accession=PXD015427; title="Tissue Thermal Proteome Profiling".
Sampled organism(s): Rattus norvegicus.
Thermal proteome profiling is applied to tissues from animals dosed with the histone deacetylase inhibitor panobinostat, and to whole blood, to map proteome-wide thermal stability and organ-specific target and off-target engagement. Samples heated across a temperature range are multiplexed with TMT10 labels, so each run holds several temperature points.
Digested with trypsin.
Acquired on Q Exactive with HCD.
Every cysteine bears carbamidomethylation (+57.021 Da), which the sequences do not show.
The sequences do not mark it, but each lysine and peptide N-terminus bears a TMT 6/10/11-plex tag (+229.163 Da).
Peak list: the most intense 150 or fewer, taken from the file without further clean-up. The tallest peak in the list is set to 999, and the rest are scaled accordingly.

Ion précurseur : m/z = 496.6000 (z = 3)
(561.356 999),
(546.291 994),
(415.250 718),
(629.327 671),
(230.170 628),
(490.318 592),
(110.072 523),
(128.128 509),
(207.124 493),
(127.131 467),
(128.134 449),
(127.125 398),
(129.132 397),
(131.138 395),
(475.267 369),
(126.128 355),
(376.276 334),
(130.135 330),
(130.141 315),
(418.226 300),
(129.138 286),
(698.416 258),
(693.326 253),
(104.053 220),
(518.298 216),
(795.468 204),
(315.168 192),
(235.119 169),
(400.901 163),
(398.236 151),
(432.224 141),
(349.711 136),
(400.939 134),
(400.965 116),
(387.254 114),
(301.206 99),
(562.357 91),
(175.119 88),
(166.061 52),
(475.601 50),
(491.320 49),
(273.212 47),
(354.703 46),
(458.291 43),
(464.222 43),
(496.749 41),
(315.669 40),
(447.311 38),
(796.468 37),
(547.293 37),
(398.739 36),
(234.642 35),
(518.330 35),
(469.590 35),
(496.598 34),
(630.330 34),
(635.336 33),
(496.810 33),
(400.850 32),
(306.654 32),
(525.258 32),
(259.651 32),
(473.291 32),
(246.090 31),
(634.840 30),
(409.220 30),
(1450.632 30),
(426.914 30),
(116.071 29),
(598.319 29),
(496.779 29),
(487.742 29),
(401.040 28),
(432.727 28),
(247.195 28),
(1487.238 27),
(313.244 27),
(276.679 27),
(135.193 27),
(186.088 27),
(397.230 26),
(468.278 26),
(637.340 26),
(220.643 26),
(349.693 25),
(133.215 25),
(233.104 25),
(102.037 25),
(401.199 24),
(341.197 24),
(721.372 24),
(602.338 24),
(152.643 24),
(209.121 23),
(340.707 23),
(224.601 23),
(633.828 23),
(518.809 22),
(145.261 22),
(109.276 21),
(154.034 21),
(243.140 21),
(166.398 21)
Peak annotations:
| m/z | ion |
|---|---|
| 376.28 | y(1) |
| 490.32 | y(2) |
| 561.36 | y(3) |
| 698.42 | y(4) |
| 349.71 | y(4)(2+) |
| 795.47 | y(5) |
| 398.24 | y(5)(2+) |
| 301.21 | b(1) |
| 415.25 | b(2) |
| 546.29 | b(3) |
| 693.33 | b(4) |
| 464.22 | b(6)(2+) |
| 473.29 | y(2)-NH3 |
| 341.20 | y(4)-NH3(2+) |
| 629.33 | b(4)-CH4SO |
| 273.21 | a(1) |
| 387.25 | a(2) |
| 518.30 | a(3) |
| 475.27 | precursor-CH4SO(3+) |
| 496.60 | precursor(3+) |
| 186.09 | internal-AN |
| 207.12 | internal-PH-CO |
| 235.12 | internal-PH |
| 246.09 | internal-NM |
| 104.05 | M immonium |
| 110.07 | H immonium |
| 230.17 | tag ion |
| 126.13 | tag reporter |
| 127.13 | tag reporter |
| 127.13 | tag reporter |
| 128.13 | tag reporter |
| 128.13 | tag reporter |
| 129.13 | tag reporter |
| 129.14 | tag reporter |
| 130.14 | tag reporter |
| 130.14 | tag reporter |
| 131.14 | tag reporter |
| 398.74 | y(5)(2+) isotope |
| 475.60 | precursor-CH4SO(3+) isotope |
| 491.32 | y(2) isotope |
| 547.29 | b(3) isotope |
| 562.36 | y(3) isotope |
| 630.33 | b(4)-CH4SO isotope |
| 796.47 | y(5) isotope |
Top candidate: ANMM(ox)PHANK 99%
Mods: oxidation on M4 | Molecular formula: C57[13C]8H108N16[15N]2O17S2 | Monoisotopic mass: 1486.7790 Da | Backbone bonds with an ion: 8 of 8 | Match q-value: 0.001 | Taxon: Rattus norvegicus